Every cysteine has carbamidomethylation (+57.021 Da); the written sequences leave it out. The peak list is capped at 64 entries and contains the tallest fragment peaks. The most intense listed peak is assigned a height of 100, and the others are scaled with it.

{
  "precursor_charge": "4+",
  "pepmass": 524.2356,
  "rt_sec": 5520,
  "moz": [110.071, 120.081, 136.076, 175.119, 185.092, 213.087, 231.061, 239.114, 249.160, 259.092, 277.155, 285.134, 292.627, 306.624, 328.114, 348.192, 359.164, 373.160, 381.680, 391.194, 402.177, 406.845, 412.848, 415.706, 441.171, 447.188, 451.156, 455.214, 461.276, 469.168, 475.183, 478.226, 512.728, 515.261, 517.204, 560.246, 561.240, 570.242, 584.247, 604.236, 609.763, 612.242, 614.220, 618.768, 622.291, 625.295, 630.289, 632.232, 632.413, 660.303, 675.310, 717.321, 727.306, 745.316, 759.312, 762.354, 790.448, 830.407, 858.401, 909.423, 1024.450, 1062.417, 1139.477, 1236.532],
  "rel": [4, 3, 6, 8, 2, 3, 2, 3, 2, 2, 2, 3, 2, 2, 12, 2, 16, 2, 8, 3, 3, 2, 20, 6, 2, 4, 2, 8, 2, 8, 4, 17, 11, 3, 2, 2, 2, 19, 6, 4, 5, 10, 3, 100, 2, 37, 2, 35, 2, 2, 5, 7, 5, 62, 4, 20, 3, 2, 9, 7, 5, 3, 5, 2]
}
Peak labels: imm H (110.07) | imm F (120.08) | imm Y (136.08) | y1 (175.12) | internal-PD-CO (185.09) | internal-PD (213.09) | b2 (231.06) | internal-TH (239.11) | internal-YL-CO (249.16) | internal-YL (277.16) | internal-FH (285.13) | internal-PDD (328.11) | b6++ (373.16) | y6++ (381.68) | y3 (391.19) | internal-THY (402.18) | y10+++ (412.85) | a4 (441.17) | b4-H2O (451.16) | y7++ (455.21) | b4 (469.17) | internal-PDDF (475.18) | y4 (478.23) | y8++ (512.73) | internal-THYL (515.26) | internal-DTHY (517.20) | y9-H2O++ (561.24) | y9++ (570.24) | b10-H2O++ (584.25) | a5 (604.24) | y10-H2O++ (609.76) | internal-PDDFH (612.24) | b5-H2O (614.22) | y10++ (618.77) | y5 (625.30) | b5 (632.23) | y16+++ (660.30) | y11++ (675.31) | a6 (717.32) | b6-H2O (727.31) | b6 (745.32) | internal-PDDFHF (759.31) | y6 (762.35) | a7 (830.41) | b7 (858.40) | y7 (909.42) | y8 (1024.45) | y9 (1139.48) | y10 (1236.53)
Proposed peptide: N[Deamidated]DTHYLLPDDFHFSTDR
Chance of being right: 0.98
Not ruled out: -
Modifications: deamidation on N1
Molecular formula: C93H128N24O32
Monoisotopic mass: 2092.9126 Da
Precursor mass error: +0.3 ppm
Bond coverage: 14 of 16
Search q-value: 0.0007
Source protein: Condensin complex subunit 2 (BRN1, P38170)
Species: Saccharomyces cerevisiae
Precursor neutral mass: 2092.913 Da

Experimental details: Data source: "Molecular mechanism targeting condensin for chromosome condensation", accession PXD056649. The sample derives from Saccharomyces cerevisiae. Purified proteins crosslinked with BS3 (or EDC/NHS), resolved by SDS-PAGE, bands reduced, alkylated, digested with GluC plus trypsin or trypsin only; EASY-Spray 50 cm C18 nanoLC, Orbitrap Fusion Lumos, high/high MS and MS2 in Orbitrap. Sample details: material: recombinant full-length Sgo1 with condensin holo-complex; treatment: BS3 crosslinking; extract: gel band, GluC then trypsin digest. Digestion protease: trypsin. Data acquired on Orbitrap Fusion Lumos.